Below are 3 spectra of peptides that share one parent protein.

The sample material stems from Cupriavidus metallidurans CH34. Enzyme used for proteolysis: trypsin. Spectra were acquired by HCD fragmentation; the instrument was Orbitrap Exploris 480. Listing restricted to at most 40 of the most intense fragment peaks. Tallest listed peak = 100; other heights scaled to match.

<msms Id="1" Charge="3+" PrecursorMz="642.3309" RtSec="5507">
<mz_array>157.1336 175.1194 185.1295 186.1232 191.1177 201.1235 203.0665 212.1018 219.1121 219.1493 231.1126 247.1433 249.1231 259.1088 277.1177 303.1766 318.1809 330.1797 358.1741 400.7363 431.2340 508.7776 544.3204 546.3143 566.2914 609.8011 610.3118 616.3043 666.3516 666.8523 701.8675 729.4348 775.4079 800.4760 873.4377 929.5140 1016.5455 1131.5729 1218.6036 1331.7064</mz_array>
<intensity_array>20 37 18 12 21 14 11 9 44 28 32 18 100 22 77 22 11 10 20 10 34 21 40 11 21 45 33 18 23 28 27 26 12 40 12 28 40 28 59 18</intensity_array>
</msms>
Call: EFVFALSDSEAK(+57.02)IQGAR - 90%
Fragment ions:
157.1336,int AL-CO
175.1194,y1
185.1295,int AL
191.1177,int FA-CO
201.1235,int LS
203.0665,int SD
219.1121,int FA
219.1493,int FV-CO
247.1433,int FV
249.1231,a2
259.1088,b2-H2O
277.1177,b2
303.1766,y3
318.1809,int VFA
358.1741,b3-H2O
400.7363,y7^2
431.2340,y4
508.7776,y9^2
544.3204,y5
566.2914,y10^2
609.8011,y11^2
666.3516,y12^2
666.8523,y12^2 M+1
701.8675,y13^2
729.4348,y6
775.4079,y14^2
800.4760,y7
929.5140,y8
1016.5455,y9
1131.5729,y10
1218.6036,y11
1331.7064,y12

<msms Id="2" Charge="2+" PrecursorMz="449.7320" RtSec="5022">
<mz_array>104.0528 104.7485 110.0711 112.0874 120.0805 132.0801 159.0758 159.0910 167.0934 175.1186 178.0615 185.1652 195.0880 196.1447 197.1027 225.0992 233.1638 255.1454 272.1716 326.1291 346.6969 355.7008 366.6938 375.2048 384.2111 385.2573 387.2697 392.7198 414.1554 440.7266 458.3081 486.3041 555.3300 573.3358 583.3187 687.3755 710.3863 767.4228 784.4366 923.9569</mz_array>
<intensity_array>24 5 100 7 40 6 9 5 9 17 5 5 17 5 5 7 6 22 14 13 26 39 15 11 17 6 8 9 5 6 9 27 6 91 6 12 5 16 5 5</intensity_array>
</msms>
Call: MGHSTLPR - 99%
Fragment ions:
104.0528,imm M
110.0711,imm H
112.0874,imm R-NH3
167.0934,int GH-CO
175.1186,y1
195.0880,int GH
197.1027,int HS-CO
225.0992,int HS
255.1454,y2-NH3
272.1716,y2
326.1291,b3
346.6969,y6-H2O^2
355.7008,y6^2
375.2048,y7-H2O^2
384.2111,y7^2
385.2573,y3
440.7266,precursor-H2O^2
486.3041,y4
555.3300,y5-H2O
573.3358,y5
710.3863,y6
767.4228,y7

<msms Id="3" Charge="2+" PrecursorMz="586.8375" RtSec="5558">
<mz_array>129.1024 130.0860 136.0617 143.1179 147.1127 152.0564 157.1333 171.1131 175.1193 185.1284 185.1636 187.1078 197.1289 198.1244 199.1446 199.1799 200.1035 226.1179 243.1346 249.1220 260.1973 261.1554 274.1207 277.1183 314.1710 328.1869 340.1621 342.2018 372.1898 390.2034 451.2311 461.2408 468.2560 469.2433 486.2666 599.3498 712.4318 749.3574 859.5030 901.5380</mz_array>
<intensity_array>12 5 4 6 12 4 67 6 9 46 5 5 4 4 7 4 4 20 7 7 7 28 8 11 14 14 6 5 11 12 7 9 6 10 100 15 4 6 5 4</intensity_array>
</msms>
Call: ALEFLIPQNK - 99%
Fragment ions:
129.1024,y1-H2O
130.0860,y1-NH3
147.1127,y1
157.1333,a2
185.1284,b2
198.1244,int PQ-CO
226.1179,int PQ
243.1346,int LE
249.1220,int EF-CO
261.1554,y2
277.1183,int EF
314.1710,b3
340.1621,int PQN
372.1898,y3-NH3
390.2034,int LEF
461.2408,b4
468.2560,y4-H2O
469.2433,y4-NH3
486.2666,y4
599.3498,y5
712.4318,y6
859.5030,y7

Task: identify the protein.
Glutamate synthase, 4Fe-4S protein, small subunit (gltD, Q1LI92).

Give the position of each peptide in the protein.
EFVFALSDSEAKIQGAR (29-45), ALEFLIPQNK (270-279), MGHSTLPR (480-487).

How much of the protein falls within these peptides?
Of 487 residues, they cover 35 (7%).